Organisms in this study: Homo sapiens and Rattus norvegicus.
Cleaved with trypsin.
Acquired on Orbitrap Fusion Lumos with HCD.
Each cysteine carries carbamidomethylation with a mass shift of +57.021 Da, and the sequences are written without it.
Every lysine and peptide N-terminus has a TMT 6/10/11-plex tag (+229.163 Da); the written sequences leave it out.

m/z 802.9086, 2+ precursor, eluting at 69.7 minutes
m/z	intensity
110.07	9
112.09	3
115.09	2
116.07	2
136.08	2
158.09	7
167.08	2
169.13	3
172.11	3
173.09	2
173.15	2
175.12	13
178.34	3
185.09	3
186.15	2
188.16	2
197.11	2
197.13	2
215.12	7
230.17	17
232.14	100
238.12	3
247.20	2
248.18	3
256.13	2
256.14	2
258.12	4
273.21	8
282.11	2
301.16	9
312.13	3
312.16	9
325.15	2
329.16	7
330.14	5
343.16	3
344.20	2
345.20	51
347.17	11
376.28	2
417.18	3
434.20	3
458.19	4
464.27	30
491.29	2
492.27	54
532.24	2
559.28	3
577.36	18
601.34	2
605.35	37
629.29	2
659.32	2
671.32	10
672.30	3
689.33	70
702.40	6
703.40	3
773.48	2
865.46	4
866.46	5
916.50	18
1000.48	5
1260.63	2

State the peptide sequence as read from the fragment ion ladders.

Given a precursor m/z of 802.9086 and a charge of 2+, the neutral mass equals 1603.803 Da.

Beginning at water plus a proton (19.018), read the y ions from the C-terminus:
y1 175.12: +156.10 = R
y2 232.14: +57.02 = G
y3 347.17: +115.03 = possibly D
y4 434.20: +87.03 = S
y? 689.33: +255.13 = a stretch of undetermined residues
y? 1000.48: +311.15 = a stretch of undetermined residues
y? 1260.63: +260.15 = maybe F + L/I; order not shown
What is left from the last y ion to MH+: 344.18 = D with the terminal +229.16

The b ions, taken from the N-terminus, build up from a proton (1.007):
b1 345.20: +344.19 = D with the terminal +229.16
b2 492.27: +147.07 = F
b3 605.35: +113.08 = L/I
b4 702.40: +97.05 = P
b6 916.50: +214.10 = maybe D + V; order not shown

These steps get as far as DFLP(214.10 Da)(255.13 Da)S(115.03 Da)GR, leaving the gaps open. Any L could be I.

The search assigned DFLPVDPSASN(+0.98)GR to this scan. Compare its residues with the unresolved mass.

VD weighs 214.095, for the gap of 214.10.
PSA weighs 255.122, for the gap of 255.13.
N(+0.98) weighs 115.027, for the gap of 115.03.
The whole peptide comes to 1603.804 Da, against 1603.803 measured.

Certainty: 99%
What each peak is: [(112.09, "R-NH3 immonium"), (158.09, "y1-NH3"), (167.08, "internal-PS-H2O"), (169.13, "internal-PV-CO"), (175.12, "y1"), (185.09, "internal-PS"), (197.13, "internal-PV"), (215.12, "y2-NH3"), (230.17, "whole tag"), (232.14, "y2"), (238.12, "internal-PSA-H2O"), (256.13, "internal-PSA"), (312.16, "internal-PVD"), (329.16, "y3-H2O"), (330.14, "y3-NH3"), (343.16, "internal-PSAS"), (345.20, "b1"), (347.17, "y3"), (417.18, "y4-NH3"), (434.20, "y4"), (458.19, "internal-PSASN(+0.98)"), (464.27, "a2"), (492.27, "b2"), (577.36, "a3"), (605.35, "b3"), (671.32, "y7-H2O"), (672.30, "y7-NH3"), (689.33, "y7"), (702.40, "b4"), (916.50, "b6"), (1000.48, "y10"), (1260.63, "y12")]